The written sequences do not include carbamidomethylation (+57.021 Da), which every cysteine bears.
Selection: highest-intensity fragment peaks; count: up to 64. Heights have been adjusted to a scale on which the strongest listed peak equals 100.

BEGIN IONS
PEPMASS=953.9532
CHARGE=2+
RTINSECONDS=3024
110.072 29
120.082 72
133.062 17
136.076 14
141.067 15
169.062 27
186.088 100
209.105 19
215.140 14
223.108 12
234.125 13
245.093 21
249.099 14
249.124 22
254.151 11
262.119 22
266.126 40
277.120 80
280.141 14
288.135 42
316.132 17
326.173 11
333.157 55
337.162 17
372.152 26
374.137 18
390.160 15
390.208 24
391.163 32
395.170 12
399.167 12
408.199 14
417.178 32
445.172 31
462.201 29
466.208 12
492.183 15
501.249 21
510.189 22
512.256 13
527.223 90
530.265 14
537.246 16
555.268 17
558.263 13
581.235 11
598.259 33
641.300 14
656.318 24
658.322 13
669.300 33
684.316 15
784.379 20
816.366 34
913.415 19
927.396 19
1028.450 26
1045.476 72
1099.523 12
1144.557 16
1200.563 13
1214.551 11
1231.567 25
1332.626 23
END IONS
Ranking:
#1 ANFELTSVTQFAAHQEN [99%]
Modifications: none; Precursor error: +3.2 ppm; Intensity explained: 70%; Bond coverage: 12 of 16
Marked peaks: 110.072 is H immonium, 120.082 is F immonium, 133.062 is y1, 169.062 is b2-17, 186.088 is b2, 209.105 is internal AH, 215.140 is internal LT, 234.125 is internal NF-28, 249.124 is internal FE-28, 262.119 is internal NF, 266.126 is internal HQ, 277.120 is internal FE, 280.141 is internal AAH, 316.132 is b3-17, 333.157 is b3, 337.162 is internal AHQ, 372.152 is y3-18, 390.160 is y3, 391.163 is internal NFE, 395.170 is internal HQE, 408.199 is internal AAHQ, 445.172 is b4-17, 462.201 is b4, 466.208 is internal AHQE, 527.223 is y4, 558.263 is b5-17, 581.235 is y5-17, 598.259 is y5, 658.322 is b6-18, 669.300 is y6, 816.366 is y7, 927.396 is y8-17, 1028.450 is y9-17, 1045.476 is y9, 1214.551 is y11-17, 1231.567 is y11, 1332.626 is y12

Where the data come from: Sample organism: Homo sapiens. Fragmentation technique: HCD.